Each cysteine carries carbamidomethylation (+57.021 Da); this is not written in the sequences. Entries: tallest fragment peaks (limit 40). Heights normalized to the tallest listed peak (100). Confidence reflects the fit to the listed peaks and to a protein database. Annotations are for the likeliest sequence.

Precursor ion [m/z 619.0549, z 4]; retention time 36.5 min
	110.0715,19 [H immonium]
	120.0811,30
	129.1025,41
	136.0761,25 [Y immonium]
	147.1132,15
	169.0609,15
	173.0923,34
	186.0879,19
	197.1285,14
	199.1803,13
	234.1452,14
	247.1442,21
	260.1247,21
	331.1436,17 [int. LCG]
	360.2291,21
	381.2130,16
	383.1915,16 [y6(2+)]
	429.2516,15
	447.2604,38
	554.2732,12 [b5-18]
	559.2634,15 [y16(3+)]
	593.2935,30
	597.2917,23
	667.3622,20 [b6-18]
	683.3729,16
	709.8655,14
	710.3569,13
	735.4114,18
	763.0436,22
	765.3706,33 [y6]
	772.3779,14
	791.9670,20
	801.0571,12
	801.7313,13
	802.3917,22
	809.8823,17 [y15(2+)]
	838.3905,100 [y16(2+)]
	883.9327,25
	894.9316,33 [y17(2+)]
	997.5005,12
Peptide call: QLCGLLLGGGGNRSHSTPYCGLR
How sure: weak, 60%
Next best: something unlisted, weak, 40%
Precursor neutral mass: 2472.190 Da

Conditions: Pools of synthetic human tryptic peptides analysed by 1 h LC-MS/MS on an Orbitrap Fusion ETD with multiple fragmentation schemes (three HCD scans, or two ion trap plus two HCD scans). The sample: run type: standard. Fragmentation method: HCD. These are synthetic peptides, not a digest.